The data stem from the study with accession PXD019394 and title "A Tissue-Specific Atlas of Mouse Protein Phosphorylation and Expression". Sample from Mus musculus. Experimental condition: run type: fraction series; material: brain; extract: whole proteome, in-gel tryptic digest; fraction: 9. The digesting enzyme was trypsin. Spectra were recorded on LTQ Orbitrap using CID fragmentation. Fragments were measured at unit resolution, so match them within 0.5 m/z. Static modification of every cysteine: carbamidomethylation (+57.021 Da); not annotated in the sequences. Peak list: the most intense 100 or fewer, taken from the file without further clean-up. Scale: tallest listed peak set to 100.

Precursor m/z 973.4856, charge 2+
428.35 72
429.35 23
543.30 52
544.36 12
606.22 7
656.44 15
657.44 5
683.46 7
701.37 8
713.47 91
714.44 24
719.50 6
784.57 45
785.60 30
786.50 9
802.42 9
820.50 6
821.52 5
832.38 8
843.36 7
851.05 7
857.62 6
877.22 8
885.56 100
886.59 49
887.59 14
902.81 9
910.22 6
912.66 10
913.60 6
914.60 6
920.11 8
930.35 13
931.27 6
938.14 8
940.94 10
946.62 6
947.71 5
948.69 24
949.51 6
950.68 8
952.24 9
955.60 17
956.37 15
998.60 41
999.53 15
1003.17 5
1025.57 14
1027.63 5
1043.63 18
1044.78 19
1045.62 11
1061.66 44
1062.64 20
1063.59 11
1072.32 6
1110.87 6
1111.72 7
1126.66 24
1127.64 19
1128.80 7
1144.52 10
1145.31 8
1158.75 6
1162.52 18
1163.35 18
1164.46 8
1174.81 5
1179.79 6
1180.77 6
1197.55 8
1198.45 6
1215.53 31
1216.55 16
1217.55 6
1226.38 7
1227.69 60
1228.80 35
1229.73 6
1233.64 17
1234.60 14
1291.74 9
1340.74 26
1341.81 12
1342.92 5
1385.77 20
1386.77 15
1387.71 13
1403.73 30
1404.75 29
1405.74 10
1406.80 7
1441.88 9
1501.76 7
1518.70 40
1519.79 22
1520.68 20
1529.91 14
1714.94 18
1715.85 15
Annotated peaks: no assignments
Proposed peptide: unidentified
Neutral mass: 1944.957 Da